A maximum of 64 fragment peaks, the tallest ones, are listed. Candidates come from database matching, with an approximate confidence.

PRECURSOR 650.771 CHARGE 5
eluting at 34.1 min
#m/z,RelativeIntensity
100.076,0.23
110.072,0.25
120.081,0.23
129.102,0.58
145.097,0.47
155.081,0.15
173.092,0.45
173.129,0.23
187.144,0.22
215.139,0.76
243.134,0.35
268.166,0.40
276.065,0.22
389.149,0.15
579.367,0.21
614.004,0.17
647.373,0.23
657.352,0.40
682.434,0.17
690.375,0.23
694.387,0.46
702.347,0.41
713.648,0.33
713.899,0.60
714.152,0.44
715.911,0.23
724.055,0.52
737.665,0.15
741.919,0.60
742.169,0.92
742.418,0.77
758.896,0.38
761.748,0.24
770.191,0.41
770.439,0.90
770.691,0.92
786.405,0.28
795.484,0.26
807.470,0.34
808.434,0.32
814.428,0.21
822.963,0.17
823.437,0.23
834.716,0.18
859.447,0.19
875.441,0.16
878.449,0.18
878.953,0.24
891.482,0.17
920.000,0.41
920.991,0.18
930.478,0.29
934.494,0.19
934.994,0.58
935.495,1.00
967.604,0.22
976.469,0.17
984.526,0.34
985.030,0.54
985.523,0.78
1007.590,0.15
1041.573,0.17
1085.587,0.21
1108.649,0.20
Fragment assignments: 110.07 is immonium H | 129.10 is y1-18 | 145.10 is a2 | 155.08 is b2-18 | 173.09 is b2 | 268.17 is b3-18 | 579.37 is y4 | 647.37 is y11^2 | 657.35 is y17^3 | 690.38 is y18^3 | 694.39 is y5 | 715.91 is y12^2 | 724.06 is y19^3 | 761.75 is y20^3 | 807.47 is y6 | 814.43 is y14-17^2 | 822.96 is y14^2 | 891.48 is y15^2 | 920.00 is y16^2 | 967.60 is b9 | 985.52 is y17^2 | 1007.59 is y8 | 1085.59 is y19^2 | 1108.65 is y9
Call: ATLITRTPIITVMGHVDHGKTSLLDYIRK
Conf.: firm
Lower-ranked matches: none close
Calculated monoisotopic mass: 3248.8067 Da | Species: Akkermansia muciniphila | Order not shown by the fragments: A1-T2, L3-I9, V16-D17, G19-K20, S22-L23, Y26-K29

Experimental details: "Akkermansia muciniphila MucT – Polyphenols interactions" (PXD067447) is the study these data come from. Derived from Akkermansia muciniphila ATCC BAA-835. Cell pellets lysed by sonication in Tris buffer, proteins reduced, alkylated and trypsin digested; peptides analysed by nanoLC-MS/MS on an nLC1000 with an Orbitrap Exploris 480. The sample: strain: MucT (ATCC BAA-835); material: cells; medium: basal medium; treatment: vehicle control; time: 12 h. Enzyme: trypsin. The peptide ions were fragmented by HCD; the mass spectrometer was Orbitrap Exploris 480.